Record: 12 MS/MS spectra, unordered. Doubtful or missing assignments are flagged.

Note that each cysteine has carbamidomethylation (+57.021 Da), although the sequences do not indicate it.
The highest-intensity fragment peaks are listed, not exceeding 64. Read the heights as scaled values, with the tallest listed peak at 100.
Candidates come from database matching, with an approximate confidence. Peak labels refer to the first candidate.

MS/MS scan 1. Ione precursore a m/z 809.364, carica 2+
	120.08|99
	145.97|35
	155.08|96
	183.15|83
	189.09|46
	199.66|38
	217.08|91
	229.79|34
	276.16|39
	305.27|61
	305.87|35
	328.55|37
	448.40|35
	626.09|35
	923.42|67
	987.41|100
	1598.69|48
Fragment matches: 276.16 [y2], 987.41 [y8], 217.08 [b2], 923.42 [y8-CH4SO], 189.09 [a2], 120.08 [imm. F]
Interpretation: SEFGPLPDQSM[Oxidation]HEK (60%)

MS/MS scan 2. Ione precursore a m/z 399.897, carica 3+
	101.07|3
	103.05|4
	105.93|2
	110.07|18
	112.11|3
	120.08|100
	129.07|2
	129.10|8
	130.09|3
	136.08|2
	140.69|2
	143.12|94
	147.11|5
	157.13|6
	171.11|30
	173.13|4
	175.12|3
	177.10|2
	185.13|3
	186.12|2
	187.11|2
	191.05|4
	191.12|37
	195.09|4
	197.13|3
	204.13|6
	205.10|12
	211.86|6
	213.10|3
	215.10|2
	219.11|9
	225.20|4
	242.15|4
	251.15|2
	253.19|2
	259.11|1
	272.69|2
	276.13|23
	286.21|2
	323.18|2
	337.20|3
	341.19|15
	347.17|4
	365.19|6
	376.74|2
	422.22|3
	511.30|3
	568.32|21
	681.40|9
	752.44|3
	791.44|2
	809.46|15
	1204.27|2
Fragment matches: 147.11 [y1], 204.13 [y2], 341.19 [y3], 511.30 [y5], 568.32 [y6], 681.40 [y7], 752.44 [y8], 809.46 [y9], 171.11 [b2], 242.15 [b3], 129.10 [y1-H2O], 130.09 [y1-NH3], 186.12 [y2-H2O], 187.11 [y2-NH3], 323.18 [y3-H2O], 143.12 [a2], 101.07 [GA-CO internal], 129.07 [GA internal], 157.13 [AL-CO internal], 177.10 [FG-CO internal], 185.13 [AL internal], 191.12 [AF-CO internal], 195.09 [HG internal], 205.10 [FG internal], 219.11 [AF internal], 276.13 [AFG internal], 347.17 [AFGA internal], 365.19 [GGLH internal], 110.07 [imm. H], 120.08 [imm. F]
Interpretation: AVAFGALGGLHGK (99%)
Backbone bonds with an ion: 10 of 12

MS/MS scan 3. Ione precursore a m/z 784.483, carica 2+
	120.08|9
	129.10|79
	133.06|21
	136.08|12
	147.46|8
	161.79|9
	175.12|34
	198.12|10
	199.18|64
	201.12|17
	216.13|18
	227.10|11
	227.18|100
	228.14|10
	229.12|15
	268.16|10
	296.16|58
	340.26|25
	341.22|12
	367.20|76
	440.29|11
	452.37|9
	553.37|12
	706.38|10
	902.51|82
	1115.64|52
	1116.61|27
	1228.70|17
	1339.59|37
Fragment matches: 175.12 [y1], 706.38 [y6], 902.51 [y8], 1228.70 [y12], 227.18 [b2], 340.26 [b3], 199.18 [a2], 201.12 [SL internal], 228.14 [IGG internal], 341.22 [LIGG internal], 136.08 [imm. Y]
Interpretation: ILLIGGVPVPYSLAR (90%)
Backbone bonds with an ion: 5 of 14

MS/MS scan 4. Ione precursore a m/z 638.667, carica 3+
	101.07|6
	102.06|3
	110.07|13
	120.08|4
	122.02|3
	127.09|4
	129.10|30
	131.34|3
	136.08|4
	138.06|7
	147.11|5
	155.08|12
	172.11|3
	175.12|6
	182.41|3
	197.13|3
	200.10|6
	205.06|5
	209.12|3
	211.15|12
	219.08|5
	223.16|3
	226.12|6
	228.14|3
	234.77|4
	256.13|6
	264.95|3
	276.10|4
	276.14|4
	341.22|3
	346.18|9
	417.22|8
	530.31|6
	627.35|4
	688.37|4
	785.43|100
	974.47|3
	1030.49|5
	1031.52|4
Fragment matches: 175.12 [y1], 346.18 [y3], 417.22 [y4], 530.31 [y5], 688.37 [y7], 785.43 [y8], 627.35 [b6], 1030.49 [b10], 226.12 [b2-H2O], 127.09 [PG-CO internal], 155.08 [PG internal], 172.11 [AQ-CO internal], 197.13 [VP internal], 200.10 [AQ internal], 205.06 [M[Oxidation]G internal], 219.08 [AM[Oxidation] internal], 256.13 [PGT internal], 276.10 [AM[Oxidation]G internal], 101.07 [imm. Q]
Interpretation: DKAQLAQAM[Oxidation]GVPGTLAGNR (90%)
Backbone bonds with an ion: 8 of 18

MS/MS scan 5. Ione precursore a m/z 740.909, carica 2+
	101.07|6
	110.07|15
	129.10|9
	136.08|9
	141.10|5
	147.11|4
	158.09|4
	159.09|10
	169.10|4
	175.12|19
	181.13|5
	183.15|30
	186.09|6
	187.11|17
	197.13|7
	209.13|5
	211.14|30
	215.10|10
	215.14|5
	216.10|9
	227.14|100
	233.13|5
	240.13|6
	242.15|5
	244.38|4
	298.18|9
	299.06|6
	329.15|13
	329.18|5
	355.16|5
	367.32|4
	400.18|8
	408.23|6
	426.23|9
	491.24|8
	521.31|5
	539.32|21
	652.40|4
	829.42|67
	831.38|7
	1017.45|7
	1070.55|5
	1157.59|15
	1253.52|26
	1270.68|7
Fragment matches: 175.12 [y1], 829.42 [y8], 1070.55 [y10], 1157.59 [y11], 1270.68 [y12], 211.14 [b2], 539.32 [b5], 652.40 [b6], 158.09 [y1-NH3], 521.31 [b5-H2O], 183.15 [a2], 298.18 [PLS internal], 329.15 [EQA internal], 329.18 [LSQ internal], 355.16 [PEQ internal], 400.18 [EQAA internal], 426.23 [PLSQ internal], 101.07 [imm. Q]
Interpretation: IPLSQIPEQAASAR (90%)
Backbone bonds with an ion: 6 of 13

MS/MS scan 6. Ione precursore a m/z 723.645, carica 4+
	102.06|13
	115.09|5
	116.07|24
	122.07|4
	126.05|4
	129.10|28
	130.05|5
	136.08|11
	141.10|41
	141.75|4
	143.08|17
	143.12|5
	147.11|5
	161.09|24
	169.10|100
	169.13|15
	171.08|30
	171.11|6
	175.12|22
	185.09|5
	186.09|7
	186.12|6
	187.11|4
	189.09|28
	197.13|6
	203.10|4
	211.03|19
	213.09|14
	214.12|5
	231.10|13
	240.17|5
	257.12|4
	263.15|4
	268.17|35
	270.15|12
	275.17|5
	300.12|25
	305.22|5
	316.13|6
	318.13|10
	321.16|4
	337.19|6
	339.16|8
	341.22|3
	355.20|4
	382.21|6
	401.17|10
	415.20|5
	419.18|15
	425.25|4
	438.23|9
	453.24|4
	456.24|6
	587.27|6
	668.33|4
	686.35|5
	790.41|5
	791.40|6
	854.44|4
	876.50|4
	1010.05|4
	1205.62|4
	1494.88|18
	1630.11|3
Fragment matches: 175.12 [y1], 1494.88 [y14], 189.09 [b2], 318.13 [b3], 419.18 [b4], 587.27 [b6], 854.44 [y8-NH3], 171.08 [b2-H2O], 300.12 [b3-H2O], 401.17 [b4-H2O], 668.33 [b7-H2O], 161.09 [a2], 257.12 [NAA internal], 268.17 [PAV internal], 270.15 [TPA internal], 355.20 [PAVS internal], 382.21 [PAVN internal], 456.24 [PAVST internal], 102.06 [imm. E]
Interpretation: STETPAVSTPAVNAAPVSLVKPSTGPTRR (90%)
Backbone bonds with an ion: 6 of 28

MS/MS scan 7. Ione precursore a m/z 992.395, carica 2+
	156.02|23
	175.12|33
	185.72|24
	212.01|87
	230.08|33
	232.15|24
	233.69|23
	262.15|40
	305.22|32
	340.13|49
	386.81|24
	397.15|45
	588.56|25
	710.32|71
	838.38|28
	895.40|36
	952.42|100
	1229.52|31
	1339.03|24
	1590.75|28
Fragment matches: 175.12 [y1], 262.15 [y2], 710.32 [y8], 838.38 [y10], 895.40 [y11], 952.42 [y12], 1229.52 [y15], 340.13 [b5], 397.15 [b6], 230.08 [GGD internal]
Interpretation: [Gln->pyro-Glu]-QGGGGGGGDEGGYGGGAGGGGGYSR (90%)
Backbone bonds with an ion: 9 of 24

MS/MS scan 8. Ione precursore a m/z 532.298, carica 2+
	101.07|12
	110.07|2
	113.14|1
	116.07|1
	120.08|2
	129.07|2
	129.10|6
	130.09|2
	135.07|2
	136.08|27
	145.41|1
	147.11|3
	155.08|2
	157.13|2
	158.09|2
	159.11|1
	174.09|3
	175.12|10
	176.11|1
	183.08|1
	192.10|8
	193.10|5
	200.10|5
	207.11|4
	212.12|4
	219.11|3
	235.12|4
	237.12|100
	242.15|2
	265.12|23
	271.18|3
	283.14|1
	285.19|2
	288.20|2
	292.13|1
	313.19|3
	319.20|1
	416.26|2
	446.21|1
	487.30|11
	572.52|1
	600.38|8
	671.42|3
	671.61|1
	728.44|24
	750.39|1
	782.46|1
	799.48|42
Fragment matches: 175.12 [y1], 288.20 [y2], 416.26 [y3], 487.30 [y4], 600.38 [y5], 671.42 [y6], 728.44 [y7], 799.48 [y8], 265.12 [b2], 158.09 [y1-NH3], 271.18 [y2-NH3], 782.46 [y8-NH3], 446.21 [b5-H2O], 237.12 [a2], 129.07 [AG internal], 200.10 [AQ internal], 242.15 [QI internal], 292.13 [YAG internal], 313.19 [IAQ internal], 101.07 [imm. Q], 136.08 [imm. Y]
Interpretation: TYAGAIAQIR (99%)
Backbone bonds with an ion: 8 of 9

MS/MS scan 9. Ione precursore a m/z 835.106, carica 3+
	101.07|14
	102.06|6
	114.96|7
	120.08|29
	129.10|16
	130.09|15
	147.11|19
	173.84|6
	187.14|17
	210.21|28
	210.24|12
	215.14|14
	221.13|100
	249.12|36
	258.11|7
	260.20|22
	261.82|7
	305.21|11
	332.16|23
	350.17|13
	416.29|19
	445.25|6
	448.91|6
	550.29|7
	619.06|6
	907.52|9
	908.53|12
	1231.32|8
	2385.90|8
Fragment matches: 147.11 [y1], 260.20 [y2], 416.29 [y4], 249.12 [b2], 350.17 [b3], 550.29 [b5], 129.10 [y1-H2O], 130.09 [y1-NH3], 332.16 [b3-H2O], 445.25 [b4-H2O], 221.13 [a2], 187.14 [TL-CO internal], 215.14 [TL internal], 101.07 [imm. Q], 102.06 [imm. E], 120.08 [imm. F]
Interpretation: TFTLSPDLDASRIEANLQDGVLK (90%)
Backbone bonds with an ion: 6 of 22

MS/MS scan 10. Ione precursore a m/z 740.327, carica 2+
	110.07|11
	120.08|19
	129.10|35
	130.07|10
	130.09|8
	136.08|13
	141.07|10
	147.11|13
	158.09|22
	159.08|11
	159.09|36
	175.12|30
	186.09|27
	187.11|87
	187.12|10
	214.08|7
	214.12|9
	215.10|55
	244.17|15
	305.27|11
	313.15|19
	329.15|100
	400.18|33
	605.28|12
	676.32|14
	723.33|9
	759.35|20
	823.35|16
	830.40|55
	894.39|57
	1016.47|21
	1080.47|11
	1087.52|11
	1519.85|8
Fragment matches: 175.12 [y1], 605.28 [y5], 676.32 [y6], 823.35 [y7], 894.39 [y8], 1080.47 [y9], 215.10 [b2], 329.15 [b3], 400.18 [b4], 158.09 [y1-NH3], 759.35 [y7-CH4SO], 830.40 [y8-CH4SO], 1016.47 [y9-CH4SO], 187.11 [a2], 186.09 [NA internal], 214.12 [VN internal], 159.09 [imm. W]
Interpretation: DVNAWAM[Oxidation]ANGCVR (99%)
Backbone bonds with an ion: 8 of 12

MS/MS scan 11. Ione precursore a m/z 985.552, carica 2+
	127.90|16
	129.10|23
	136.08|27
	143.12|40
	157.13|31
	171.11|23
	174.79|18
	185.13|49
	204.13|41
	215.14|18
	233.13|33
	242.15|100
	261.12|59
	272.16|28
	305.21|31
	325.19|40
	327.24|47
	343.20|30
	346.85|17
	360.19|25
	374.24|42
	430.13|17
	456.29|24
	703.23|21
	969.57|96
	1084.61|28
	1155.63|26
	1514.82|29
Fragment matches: 204.13 [y2], 374.24 [y4], 969.57 [y10], 1084.61 [y11], 1155.63 [y12], 1514.82 [y15], 185.13 [b2], 242.15 [b3], 456.29 [b5], 129.10 [y1-H2O], 157.13 [a2], 143.12 [LG-CO internal], 171.11 [LG internal], 215.14 [IT internal], 233.13 [PY-CO internal], 261.12 [PY internal], 272.16 [GIT internal], 325.19 [LQT-H2O internal], 343.20 [LQT internal], 360.19 [PYV internal], 136.08 [imm. Y]
Interpretation: ALGITPYVADPGLQTVGIGK (85%)
Backbone bonds with an ion: 8 of 19

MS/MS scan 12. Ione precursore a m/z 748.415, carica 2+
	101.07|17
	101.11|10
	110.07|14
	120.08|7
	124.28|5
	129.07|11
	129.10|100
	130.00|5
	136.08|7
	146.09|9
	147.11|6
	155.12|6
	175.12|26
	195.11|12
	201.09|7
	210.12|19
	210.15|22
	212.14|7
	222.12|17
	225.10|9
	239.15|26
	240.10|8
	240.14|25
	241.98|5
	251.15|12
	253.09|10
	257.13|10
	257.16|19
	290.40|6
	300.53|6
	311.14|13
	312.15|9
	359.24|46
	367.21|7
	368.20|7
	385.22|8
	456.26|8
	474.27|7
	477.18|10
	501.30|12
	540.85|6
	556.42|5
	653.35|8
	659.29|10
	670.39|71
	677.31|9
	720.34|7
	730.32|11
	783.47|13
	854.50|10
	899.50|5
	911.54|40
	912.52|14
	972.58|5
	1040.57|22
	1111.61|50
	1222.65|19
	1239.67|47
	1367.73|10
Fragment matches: 175.12 [y1], 359.24 [y3], 474.27 [y4], 670.39 [y6], 783.47 [y7], 854.50 [y8], 911.54 [y9], 1040.57 [y10], 1111.61 [y11], 1239.67 [y12], 1367.73 [y13], 257.16 [b2], 385.22 [b3], 456.26 [b4], 653.35 [y6-NH3], 1222.65 [y12-NH3], 239.15 [b2-H2O], 240.14 [b2-NH3], 367.21 [b3-H2O], 368.20 [b3-NH3], 101.11 [a1], 129.07 [GA internal], 201.09 [AE internal], 312.15 [PVD internal], 101.07 [imm. Q]
Interpretation: KQQAEGAIPVDAIR (99%)
Backbone bonds with an ion: 11 of 13

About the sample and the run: Sample organism: Cupriavidus necator H16. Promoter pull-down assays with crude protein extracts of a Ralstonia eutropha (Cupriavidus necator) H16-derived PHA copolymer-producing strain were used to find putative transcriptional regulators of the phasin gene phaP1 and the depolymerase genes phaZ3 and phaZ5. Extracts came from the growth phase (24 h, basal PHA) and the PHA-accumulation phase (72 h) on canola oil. Proteins were proteolysed with trypsin. The measurements were made on Q Exactive HF. Charge deconvolution was applied to those fragments whose charge was readable.